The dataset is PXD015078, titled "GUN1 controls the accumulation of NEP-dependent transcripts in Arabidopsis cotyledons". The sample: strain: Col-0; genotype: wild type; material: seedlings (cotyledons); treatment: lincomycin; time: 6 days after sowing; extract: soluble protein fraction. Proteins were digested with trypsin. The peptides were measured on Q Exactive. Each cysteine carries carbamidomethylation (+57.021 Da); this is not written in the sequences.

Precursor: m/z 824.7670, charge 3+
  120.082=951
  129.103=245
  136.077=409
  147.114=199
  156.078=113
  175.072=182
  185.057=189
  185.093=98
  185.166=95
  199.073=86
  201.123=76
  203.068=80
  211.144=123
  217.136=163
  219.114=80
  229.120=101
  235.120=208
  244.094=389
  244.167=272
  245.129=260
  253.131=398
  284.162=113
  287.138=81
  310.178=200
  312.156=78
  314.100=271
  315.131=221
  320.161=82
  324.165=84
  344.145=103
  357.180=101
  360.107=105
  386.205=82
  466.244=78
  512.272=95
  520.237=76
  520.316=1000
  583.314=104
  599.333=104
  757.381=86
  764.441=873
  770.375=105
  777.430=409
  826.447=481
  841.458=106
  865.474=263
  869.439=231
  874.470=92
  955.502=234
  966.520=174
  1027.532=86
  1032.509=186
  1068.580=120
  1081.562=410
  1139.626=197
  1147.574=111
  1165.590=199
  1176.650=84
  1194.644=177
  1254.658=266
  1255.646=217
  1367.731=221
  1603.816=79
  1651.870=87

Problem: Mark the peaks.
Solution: 120.08 is Imm-F, 129.10 is y1-H2O, 136.08 is Imm-Y, 147.11 is y1, 201.12 is int(LD-CO), 211.14 is int(PL), 217.14 is int(PF-CO), 229.12 is int(LD), 244.09 is b3, 245.13 is int(PF), 287.14 is a4, 310.18 is y2, 315.13 is b4, 320.16 is int(GVY), 357.18 is int(AVDA), 520.32 is y4, 764.44 is y6, 770.38 is b9, 865.47 is y7, 869.44 is b10, 966.52 is y8, 1032.51 is b11, 1081.56 is y9, 1176.65 is y10-H2O, 1194.64 is y10

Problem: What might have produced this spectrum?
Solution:
- AGDAVDALGVYFVLDTTPFPLYK | confident, 99%

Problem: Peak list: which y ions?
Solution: y1, y2, y4, y6, y7, y8, y9 and y10.